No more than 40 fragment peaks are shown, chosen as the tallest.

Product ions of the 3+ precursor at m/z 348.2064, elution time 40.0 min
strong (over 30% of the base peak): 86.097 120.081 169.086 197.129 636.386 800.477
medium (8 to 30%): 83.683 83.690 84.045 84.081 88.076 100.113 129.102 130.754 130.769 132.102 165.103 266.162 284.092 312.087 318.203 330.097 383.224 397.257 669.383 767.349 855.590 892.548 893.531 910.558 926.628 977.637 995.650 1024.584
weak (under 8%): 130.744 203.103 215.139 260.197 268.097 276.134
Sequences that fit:
1. ELFQKHKL	95%
Precursor error: +0.2 ppm | Matched intensity: 41% | Bond coverage: 4 of 7 | Protein match: Transmembrane protein 87B (TMEM87B, Q96K49) | Taxon: Homo sapiens | Order not fixed by the main ion series: E1-L2, F3-K5
Marked peaks: 86.10 immonium L/I, 120.08 immonium F, 800.48 y6, 636.39 y5-NH3, 84.05 immonium E-H2O, 132.10 y1, 397.26 y3, 84.08 immonium K-NH3, 260.20 y2, 215.14 a2

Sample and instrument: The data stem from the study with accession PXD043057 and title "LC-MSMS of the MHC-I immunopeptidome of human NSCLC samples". Species sampled: Homo sapiens. Sample details: material: lung tumor tissue; clinical group: non-small cell lung carcinoma; extract: MHC class I immunoprecipitation (W6/32), eluted peptides. Sample preparation did not include digestion with a protease. The spectra were recorded on orbitrap.